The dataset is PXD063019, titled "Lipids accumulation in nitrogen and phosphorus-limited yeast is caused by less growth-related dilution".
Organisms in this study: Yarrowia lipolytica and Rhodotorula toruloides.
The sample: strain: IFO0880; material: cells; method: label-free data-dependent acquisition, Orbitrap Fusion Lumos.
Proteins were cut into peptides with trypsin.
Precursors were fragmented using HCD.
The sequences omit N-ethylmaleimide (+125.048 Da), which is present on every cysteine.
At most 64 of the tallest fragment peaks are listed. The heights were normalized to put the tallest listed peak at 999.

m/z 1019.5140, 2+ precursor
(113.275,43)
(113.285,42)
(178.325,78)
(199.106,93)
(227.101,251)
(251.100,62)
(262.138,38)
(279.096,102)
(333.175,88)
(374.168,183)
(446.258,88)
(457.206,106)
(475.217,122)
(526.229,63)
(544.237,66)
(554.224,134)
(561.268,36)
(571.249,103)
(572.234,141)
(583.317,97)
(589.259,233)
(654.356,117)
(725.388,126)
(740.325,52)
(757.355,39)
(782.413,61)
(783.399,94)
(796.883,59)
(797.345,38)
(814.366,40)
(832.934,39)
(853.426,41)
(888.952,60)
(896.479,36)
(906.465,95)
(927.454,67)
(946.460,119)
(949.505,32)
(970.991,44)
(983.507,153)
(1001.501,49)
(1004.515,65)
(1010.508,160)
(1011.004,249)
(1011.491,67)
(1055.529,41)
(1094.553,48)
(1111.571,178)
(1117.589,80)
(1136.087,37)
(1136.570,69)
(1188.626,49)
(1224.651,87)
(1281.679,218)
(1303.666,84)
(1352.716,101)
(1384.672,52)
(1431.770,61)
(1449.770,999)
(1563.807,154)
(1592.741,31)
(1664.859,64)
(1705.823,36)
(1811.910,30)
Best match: PEFTNPAGLQSLEAHLADK
How sure: near certain
Modifications: none
Chemical formula: C90H140N24O30
Explained intensity: 83%
Bonds covered: 18 of 18
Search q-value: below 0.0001
Precursor neutral mass: 2037.013 Da
Marked peaks: 262.138 [y2]; 333.175 [y3]; 446.258 [y4]; 583.317 [y5]; 654.356 [y6]; 783.399 [y7]; 896.479 [y8]; 983.507 [y9]; 1111.571 [y10]; 1224.651 [y11]; 1281.679 [y12]; 1352.716 [y13]; 1449.770 [y14]; 725.388 [y14++]; 1563.807 [y15]; 782.413 [y15++]; 1664.859 [y16]; 832.934 [y16++]; 1811.910 [y17]; 906.465 [y17++]; 970.991 [y18++]; 227.101 [b2]; 374.168 [b3]; 475.217 [b4]; 589.259 [b5]; 757.355 [b7]; 814.366 [b8]; 927.454 [b9]; 1055.529 [b10]; 1384.672 [b13]; 1592.741 [b15]; 796.883 [b15++]; 1705.823 [b16]; 853.426 [b16++]; 888.952 [b17++]; 946.460 [b18++]; 1094.553 [y10-NH3]; 1431.770 [y14-H2O]; 457.206 [b4-H2O]; 571.249 [b5-H2O]; 572.234 [b5-NH3]; 740.325 [b7-NH3]; 797.345 [b8-NH3]; 199.106 [a2]; 561.268 [a5]; 1010.508 [precursor-H2O++]; 1011.004 [precursor-NH3++]